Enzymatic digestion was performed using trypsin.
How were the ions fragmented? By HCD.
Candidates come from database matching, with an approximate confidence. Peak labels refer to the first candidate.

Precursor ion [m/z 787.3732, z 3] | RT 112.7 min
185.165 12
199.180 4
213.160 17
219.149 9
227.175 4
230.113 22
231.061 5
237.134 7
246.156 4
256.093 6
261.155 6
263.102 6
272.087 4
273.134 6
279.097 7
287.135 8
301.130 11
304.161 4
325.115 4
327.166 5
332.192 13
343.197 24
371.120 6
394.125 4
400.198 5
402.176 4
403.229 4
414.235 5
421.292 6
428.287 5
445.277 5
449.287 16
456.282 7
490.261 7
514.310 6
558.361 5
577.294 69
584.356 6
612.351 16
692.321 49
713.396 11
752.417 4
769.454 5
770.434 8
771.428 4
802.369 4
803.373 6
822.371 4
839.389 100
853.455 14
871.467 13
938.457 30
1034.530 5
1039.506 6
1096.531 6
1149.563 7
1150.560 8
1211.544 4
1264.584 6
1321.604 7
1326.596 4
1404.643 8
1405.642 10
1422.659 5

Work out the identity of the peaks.
839.389 -> y7; 577.294 -> y5; 692.321 -> y6; 938.457 -> y8; 213.160 -> b2; 449.287 -> b4; 612.351 -> b5; 853.455 -> b8-H2O; 871.467 -> b8; 185.165 -> a2; 713.396 -> b6; 301.130 -> int(HY); 1405.642 -> b13-H2O iso1; 1404.643 -> b13-H2O; 287.135 -> y2-NH3; 1150.560 -> b10 iso1; 490.261 -> y4; 1149.563 -> b10; 237.134 -> int(VH); 1321.604 -> b12; 279.097 -> int(YD); 421.292 -> a4; 1096.531 -> y10; 1264.584 -> b11; 584.356 -> a5; 1039.506 -> y9; 273.134 -> int(HY-CO); 263.102 -> int(FD); 400.198 -> int(VHY); 231.061 -> int(DD); 1034.530 -> b9; 1422.659 -> b13; 402.176 -> int(HYT); 403.229 -> y3; 304.161 -> y2; 394.125 -> int(YDD); 1211.544 -> y11

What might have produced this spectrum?
  VLVHYTGTYDDGTVFDSSVER (confidence 0.99)

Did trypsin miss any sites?
No.